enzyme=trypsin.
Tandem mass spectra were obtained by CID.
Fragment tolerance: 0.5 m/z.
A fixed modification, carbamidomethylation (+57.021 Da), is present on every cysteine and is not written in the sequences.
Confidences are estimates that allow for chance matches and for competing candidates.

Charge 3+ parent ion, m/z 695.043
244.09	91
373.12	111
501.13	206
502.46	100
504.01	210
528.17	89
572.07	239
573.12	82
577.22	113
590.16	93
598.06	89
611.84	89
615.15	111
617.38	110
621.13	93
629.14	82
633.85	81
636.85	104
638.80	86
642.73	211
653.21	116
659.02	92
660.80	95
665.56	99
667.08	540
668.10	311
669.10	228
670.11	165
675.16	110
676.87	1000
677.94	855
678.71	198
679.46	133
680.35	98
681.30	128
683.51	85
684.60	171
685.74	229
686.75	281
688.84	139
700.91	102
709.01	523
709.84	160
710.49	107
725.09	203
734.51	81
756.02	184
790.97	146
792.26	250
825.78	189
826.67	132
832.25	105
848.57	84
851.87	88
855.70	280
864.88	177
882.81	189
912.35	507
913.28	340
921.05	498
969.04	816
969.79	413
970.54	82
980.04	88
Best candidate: VGYIAYPSEVDGFLAQLLK
Estimated probability: 99%
Modifications: none; Chemical formula: C99H151N21O28; Calculated monoisotopic mass: 2082.1037 Da; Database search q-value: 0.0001; Neutral mass: 2082.107 Da; Residues whose order the peaks leave open: V1-I4, P7-G12, F13-L14
Peaks accounted for: 969.04 = b18++ | 667.08 = b6 | 709.01 = y13++ | 912.35 = b17++ | 668.10 = b6 isotope | 855.70 = b16++ | 572.07 = y5 | 504.01 = b5 | 501.13 = y4 | 825.78 = y15++ | 373.12 = y3 | 832.25 = y7 | 573.12 = y5 isotope